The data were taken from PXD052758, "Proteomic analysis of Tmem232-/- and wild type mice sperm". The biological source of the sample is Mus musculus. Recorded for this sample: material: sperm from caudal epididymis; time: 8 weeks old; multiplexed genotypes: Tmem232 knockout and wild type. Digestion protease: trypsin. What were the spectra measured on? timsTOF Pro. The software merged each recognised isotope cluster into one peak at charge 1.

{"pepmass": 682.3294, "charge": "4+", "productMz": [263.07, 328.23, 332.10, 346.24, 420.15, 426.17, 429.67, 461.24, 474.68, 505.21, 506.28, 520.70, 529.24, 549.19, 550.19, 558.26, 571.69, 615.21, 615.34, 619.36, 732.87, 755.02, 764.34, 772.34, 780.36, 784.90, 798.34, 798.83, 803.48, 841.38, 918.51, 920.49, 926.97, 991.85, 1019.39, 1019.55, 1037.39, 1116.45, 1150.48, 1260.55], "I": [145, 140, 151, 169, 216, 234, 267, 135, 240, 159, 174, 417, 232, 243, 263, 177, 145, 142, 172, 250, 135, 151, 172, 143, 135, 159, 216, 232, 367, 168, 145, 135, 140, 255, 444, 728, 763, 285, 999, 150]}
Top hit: NHC[Carbamidomethyl]HVAC[Carbamidomethyl]SALITDDLTDAILC[Carbamidomethyl]AKK
Confidence: 0.90
Mods: carbamidomethylation on C3, carbamidomethylation on C7 and carbamidomethylation on C21
Calculated mass: 2725.2986 Da
Intensity explained: 45%
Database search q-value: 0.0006
Protein: Lysozyme-like protein 1 (Lyzl1, Q9CPX3)
Position in protein: 92-115
Organism: Mus musculus
Residues whose order the peaks leave open: N1-H4, V5-A9, I11-L15, A18-I19, C21-K24
Peak assignments:
506.28  y(4)
619.36  y(5)
803.48  y(7)
918.51  y(8)
1019.55  y(9)
549.19  b(4)
1037.39  b(9)
1150.48  b(10)
615.34  y(11)-H2O 2+
474.68  b(8)-H2O 2+
1019.39  b(9)-H2O